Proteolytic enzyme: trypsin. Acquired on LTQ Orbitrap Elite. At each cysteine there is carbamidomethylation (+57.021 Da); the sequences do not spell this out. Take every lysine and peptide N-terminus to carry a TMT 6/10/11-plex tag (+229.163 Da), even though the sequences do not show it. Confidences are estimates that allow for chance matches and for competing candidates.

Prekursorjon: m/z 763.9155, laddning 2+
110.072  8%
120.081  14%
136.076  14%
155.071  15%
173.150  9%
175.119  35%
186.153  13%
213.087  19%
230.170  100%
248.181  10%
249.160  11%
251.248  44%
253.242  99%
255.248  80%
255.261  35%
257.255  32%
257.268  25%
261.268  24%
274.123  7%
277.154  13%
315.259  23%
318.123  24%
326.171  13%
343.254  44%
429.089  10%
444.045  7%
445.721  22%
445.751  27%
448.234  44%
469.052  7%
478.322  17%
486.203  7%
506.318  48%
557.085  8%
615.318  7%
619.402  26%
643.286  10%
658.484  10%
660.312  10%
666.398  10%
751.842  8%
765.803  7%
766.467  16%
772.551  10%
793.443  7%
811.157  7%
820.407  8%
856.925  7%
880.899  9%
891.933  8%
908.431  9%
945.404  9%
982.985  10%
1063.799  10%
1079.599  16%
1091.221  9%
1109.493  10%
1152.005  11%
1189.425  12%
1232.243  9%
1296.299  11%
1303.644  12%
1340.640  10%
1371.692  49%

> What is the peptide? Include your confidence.
LYIFTPDLCR (99%)

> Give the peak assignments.
imm. F (120.081), imm. Y (136.076), y1 (175.119), intact tag (230.170), a1 (315.259), y2-NH3 (318.123), internal PDL (326.171), b1 (343.254), y3 (448.234), a2 (478.322), internal PDLC (486.203), b2 (506.318), b3 (619.402), y5-NH3 (643.286), y5 (660.312), b4 (766.467), y7 (908.431), b7 (1079.599)

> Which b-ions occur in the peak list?
b1, b2, b3, b4 and b7.

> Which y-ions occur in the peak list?
y1, y3, y5 and y7.

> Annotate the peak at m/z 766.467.
The ion at m/z 766.467 is b4, corresponding to the first 4 residues (LYIF), charge 1+.

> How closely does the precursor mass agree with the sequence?
The mass error is -0.1 ppm, as the calculated m/z is 763.9156.